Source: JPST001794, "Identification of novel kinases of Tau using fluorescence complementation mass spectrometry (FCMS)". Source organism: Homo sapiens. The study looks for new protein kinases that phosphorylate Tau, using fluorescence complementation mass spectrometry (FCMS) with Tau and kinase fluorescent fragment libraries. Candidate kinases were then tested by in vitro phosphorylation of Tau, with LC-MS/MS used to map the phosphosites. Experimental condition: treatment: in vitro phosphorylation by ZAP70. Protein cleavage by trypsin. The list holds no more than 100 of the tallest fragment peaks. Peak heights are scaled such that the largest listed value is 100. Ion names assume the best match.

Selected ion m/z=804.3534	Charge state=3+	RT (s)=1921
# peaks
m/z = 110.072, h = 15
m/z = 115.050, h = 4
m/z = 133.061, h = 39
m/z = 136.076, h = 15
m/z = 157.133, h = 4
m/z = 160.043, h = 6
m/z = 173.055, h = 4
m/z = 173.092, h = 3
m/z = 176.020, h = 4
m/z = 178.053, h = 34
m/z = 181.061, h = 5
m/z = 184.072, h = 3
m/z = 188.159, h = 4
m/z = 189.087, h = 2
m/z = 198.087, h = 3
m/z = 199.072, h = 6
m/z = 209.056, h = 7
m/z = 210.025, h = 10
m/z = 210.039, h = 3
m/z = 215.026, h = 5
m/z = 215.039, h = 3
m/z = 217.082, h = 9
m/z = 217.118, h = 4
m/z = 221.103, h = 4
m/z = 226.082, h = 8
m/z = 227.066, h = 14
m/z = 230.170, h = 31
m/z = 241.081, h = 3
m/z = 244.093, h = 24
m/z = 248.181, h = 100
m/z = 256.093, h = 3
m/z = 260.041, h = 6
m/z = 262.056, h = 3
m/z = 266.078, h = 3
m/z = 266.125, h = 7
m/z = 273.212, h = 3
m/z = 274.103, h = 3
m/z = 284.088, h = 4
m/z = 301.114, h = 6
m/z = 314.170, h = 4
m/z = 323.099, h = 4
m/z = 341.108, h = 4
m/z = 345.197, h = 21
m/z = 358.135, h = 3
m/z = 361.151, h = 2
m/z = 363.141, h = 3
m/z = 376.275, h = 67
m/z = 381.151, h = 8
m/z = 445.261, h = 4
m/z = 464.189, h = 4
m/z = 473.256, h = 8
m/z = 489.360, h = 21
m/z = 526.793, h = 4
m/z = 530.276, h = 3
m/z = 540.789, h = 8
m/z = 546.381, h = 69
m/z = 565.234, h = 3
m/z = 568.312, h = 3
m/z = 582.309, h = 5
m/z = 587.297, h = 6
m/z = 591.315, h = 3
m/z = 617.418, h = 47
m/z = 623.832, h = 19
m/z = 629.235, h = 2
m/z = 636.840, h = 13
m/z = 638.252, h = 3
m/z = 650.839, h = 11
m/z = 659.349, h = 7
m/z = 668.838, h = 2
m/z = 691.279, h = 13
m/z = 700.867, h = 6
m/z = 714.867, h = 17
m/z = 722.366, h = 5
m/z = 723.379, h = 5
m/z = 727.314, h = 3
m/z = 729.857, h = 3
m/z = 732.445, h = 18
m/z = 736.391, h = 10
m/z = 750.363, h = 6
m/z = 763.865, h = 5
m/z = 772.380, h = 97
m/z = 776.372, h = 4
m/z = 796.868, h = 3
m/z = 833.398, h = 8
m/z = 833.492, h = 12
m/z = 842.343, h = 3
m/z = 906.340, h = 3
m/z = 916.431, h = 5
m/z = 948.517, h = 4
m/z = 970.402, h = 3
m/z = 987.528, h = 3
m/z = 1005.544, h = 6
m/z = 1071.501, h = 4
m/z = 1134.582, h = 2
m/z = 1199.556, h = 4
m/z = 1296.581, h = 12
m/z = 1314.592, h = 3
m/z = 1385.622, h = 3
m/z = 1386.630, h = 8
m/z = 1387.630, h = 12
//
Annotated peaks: [(376.275, "y1 +K(+229.16)"), (489.360, "y2 +L"), (546.381, "y3 +G"), (617.418, "y4 +A"), (732.445, "y5 +D"), (833.492, "y6 +T"), (948.517, "y7 +D"), (1005.544, "y8 +G"), (1134.582, "y9 +E"), (244.093, "b2 +DQ"), (301.114, "b3 +G"), (358.135, "b4 +G"), (906.340, "b8"), (987.528, "y8-H2O"), (226.082, "b2-H2O"), (227.066, "b2-NH3"), (284.088, "b3-NH3"), (341.108, "b4-NH3"), (842.343, "b8-CH4SO"), (970.402, "b9-CH4SO"), (256.093, "internal GDT-H2O"), (274.103, "internal GDT"), (381.151, "internal HQD"), (110.072, "Imm-H"), (136.076, "Imm-Y"), (230.170, "whole tag")]
Plausible peptides:
1. DQGGYTM(+15.99)HQDQEGDTDAGLK(+229.16)	0.90
Elemental formula: C95[13C]4H152N27[15N]O40S | Monoisotopic mass: 2410.0546 Da | Explained intensity: 37% | Backbone bonds with an ion: 13 of 19 | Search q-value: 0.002 | Measured neutral mass: 2410.038 Da | Residues whose order the peaks leave open: D1-Q2, Y5-H8, Q9-Q11